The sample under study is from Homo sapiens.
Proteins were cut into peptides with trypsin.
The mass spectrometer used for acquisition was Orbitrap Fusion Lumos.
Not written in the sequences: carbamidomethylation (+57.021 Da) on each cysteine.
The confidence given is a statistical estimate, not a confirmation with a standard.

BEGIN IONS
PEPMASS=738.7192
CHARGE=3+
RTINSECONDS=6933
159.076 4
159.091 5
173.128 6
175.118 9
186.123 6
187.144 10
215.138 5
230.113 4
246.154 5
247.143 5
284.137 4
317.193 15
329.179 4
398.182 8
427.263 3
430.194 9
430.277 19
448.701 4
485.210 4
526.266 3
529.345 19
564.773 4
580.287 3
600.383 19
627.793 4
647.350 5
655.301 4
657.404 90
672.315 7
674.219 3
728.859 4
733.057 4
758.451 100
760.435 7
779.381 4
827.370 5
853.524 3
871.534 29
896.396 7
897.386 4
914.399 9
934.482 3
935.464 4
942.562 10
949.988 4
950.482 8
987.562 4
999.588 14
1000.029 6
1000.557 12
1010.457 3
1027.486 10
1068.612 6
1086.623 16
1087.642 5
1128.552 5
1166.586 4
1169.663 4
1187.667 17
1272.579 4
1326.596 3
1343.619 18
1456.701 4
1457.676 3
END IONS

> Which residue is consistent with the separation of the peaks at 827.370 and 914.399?
Delta = 87.029; match: serine (S) (residue mass 87.032).

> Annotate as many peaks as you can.
- TG internal, 159.08
- W immonium, 159.09
- y1, 175.12
- b2, 186.12
- IT-CO internal, 187.14
- IT internal, 215.14
- TGA internal, 230.11
- y2, 246.15
- PW internal, 284.14
- y3, 317.19
- SGAL internal, 329.18
- PWN internal, 398.18
- y9-H2O^2, 427.26
- b4, 430.19
- y4, 430.28
- b8-H2O^2, 448.70
- y5, 529.35
- b10^2, 564.77
- y6, 600.38
- b12-H2O^2, 627.79
- y7, 657.40
- b13^2, 672.32
- b14^2, 728.86
- prec-NH3^3, 733.06
- y8, 758.45
- b15^2, 779.38
- b7, 827.37
- y9-H2O, 853.52
- y9, 871.53
- b8-H2O, 896.40
- b8-NH3, 897.39
- b8, 914.40
- y10, 942.56
- y19^2, 950.48
- y11, 999.59
- b9-NH3, 1010.46
- b9, 1027.49
- y12-H2O, 1068.61
- y12, 1086.62
- y13-H2O, 1169.66
- y13, 1187.67
- b12, 1272.58
- b13-NH3, 1326.60
- b13, 1343.62
- b14, 1456.70

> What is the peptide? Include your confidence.
GKEDPWNSITSGALTGAVLAAR (confidence 0.99)

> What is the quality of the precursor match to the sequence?
Since the calculated m/z is 738.7220, the error works out to -3.7 ppm.